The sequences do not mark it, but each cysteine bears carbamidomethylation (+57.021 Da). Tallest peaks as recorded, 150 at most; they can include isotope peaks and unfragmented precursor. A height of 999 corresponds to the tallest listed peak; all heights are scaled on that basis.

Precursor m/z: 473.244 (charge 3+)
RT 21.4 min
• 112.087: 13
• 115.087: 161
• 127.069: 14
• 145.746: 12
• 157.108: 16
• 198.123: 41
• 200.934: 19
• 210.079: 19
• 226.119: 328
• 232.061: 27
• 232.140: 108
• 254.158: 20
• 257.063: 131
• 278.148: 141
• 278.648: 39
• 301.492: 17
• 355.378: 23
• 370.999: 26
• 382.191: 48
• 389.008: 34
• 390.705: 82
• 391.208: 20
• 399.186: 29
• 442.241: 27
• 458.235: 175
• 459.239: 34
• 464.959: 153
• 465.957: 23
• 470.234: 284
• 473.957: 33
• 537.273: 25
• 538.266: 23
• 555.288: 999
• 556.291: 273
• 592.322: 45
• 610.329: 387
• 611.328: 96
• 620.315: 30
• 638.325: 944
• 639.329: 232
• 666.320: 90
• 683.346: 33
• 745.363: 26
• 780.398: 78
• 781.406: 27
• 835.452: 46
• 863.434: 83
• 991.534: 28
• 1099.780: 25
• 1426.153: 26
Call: RPSEPAPQPPEGR
Confidence: 0.99
Lower-ranked matches: -
Modified residues: none; Calculated monoisotopic mass: 1416.7110 Da; Matched intensity: 84%; Bond coverage: 7 of 12; From protein: Phosphatidylinositol polyphosphate 5-phosphatase type IV (INPP5E, Q9NRR6); Species: Homo sapiens
Peak labels:
m/z 232.140: y2
m/z 458.235: y4
m/z 555.288: y5
m/z 278.148: y5(2+)
m/z 683.346: y6
m/z 780.398: y7
m/z 390.705: y7(2+)
m/z 254.158: b2
m/z 470.234: b4
m/z 638.325: b6
m/z 863.434: b8
m/z 157.108: y1-18
m/z 537.273: y5-18
m/z 538.266: y5-17
m/z 666.320: y6-17
m/z 382.191: y7-17(2+)
m/z 620.315: b6-18
m/z 442.241: a4
m/z 610.329: a6
m/z 198.123: PQ-28 internal
m/z 226.119: PQ internal
m/z 112.087: imm(R-17)
m/z 278.648: y5(2+) 13C
m/z 391.208: y7(2+) 13C
m/z 459.239: y4 13C
m/z 556.291: y5 13C
m/z 611.328: a6 13C
m/z 639.329: b6 13C
m/z 781.406: y7 13C

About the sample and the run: The origin of the sample is Homo sapiens. MS2 fragmentation method: HCD.